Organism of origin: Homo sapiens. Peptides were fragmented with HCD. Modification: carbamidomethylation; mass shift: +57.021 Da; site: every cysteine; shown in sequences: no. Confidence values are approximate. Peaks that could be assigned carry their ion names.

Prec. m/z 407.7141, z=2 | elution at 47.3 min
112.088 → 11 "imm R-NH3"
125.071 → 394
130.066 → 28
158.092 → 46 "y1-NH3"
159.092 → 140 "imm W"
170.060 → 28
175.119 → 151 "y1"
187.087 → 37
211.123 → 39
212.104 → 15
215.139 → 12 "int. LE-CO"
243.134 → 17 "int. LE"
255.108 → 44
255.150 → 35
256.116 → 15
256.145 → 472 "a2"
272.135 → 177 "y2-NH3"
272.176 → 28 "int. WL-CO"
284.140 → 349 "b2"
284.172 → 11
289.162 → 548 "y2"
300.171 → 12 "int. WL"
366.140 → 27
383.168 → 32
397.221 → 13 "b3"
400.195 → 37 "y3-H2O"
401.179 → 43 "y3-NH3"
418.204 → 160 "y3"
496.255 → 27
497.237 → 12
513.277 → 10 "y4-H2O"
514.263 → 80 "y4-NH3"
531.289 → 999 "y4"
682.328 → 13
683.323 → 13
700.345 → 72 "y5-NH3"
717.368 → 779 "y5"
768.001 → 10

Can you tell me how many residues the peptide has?
6 residues long.

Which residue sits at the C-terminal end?
Arginine, written R.

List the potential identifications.
- PWLENR (99%)